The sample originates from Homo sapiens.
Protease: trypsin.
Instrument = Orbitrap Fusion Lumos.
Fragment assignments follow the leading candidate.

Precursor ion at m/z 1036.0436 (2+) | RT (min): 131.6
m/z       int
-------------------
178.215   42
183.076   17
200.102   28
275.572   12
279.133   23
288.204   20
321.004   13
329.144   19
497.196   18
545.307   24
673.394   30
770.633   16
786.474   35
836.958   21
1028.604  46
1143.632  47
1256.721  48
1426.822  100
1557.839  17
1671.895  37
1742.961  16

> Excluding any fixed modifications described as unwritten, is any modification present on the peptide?
No modifications to list.

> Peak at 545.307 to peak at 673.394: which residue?
A residue mass of 128.095, that of lysine (K), matches the observed gap of 128.087.

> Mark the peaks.
288.204 (y2), 545.307 (y4), 673.394 (y5), 786.474 (y6), 1028.604 (y8), 1143.632 (y9), 1256.721 (y10), 1426.822 (y12), 1557.839 (y13), 1671.895 (y14), 1742.961 (y15), 200.102 (b2), 329.144 (b3), 183.076 (b2-NH3), 497.196 (b5-NH3)

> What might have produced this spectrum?
AQEANMGLLDEILKQEIR, probability 99%

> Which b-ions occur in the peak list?
b2 and b3.